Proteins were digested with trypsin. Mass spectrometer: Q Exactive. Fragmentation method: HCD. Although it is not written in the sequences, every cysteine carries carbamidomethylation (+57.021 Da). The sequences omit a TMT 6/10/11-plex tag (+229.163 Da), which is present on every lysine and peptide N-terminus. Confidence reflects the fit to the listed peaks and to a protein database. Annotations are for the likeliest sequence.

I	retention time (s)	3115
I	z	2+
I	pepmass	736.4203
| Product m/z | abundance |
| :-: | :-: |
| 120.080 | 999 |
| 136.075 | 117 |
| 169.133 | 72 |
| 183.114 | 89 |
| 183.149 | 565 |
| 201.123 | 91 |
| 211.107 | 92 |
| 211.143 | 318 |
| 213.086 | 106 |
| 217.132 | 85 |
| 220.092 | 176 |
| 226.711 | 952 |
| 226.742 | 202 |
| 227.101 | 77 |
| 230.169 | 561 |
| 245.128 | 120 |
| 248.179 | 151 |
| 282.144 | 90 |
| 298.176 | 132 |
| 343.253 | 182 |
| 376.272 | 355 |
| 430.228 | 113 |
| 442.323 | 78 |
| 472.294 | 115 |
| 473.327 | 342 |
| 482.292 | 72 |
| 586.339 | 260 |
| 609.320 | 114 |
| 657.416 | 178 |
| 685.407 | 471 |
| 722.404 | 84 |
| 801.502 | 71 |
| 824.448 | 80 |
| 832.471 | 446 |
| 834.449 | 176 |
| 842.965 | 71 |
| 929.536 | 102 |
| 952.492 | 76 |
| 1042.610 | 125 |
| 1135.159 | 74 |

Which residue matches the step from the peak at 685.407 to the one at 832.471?
Observed 147.064, residue mass 147.068, matched to phenylalanine (F).

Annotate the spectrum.
imm F at 120.080; intact tag at 230.169; b4 at 685.407; b5 at 832.471; b3 at 586.339; b1 at 343.253; a4 at 657.416; y2 at 220.092; int(PLS) at 298.176; b7 at 1042.610; b2 at 472.294; y4 at 430.228

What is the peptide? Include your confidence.
IENVFPLPLSN
Probability correct: 99%

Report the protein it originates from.
(thale cress) hypothetical protein (AT9943_LOCUS14298, A0A7G2EWY5), residues 1103 to 1113; it is shared, with other genes numbering 6.

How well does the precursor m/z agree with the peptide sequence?
Computed m/z 736.4215, giving -1.7 ppm error.

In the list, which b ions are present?
b1, b2, b3, b4, b5 and b7.

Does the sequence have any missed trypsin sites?
No, none.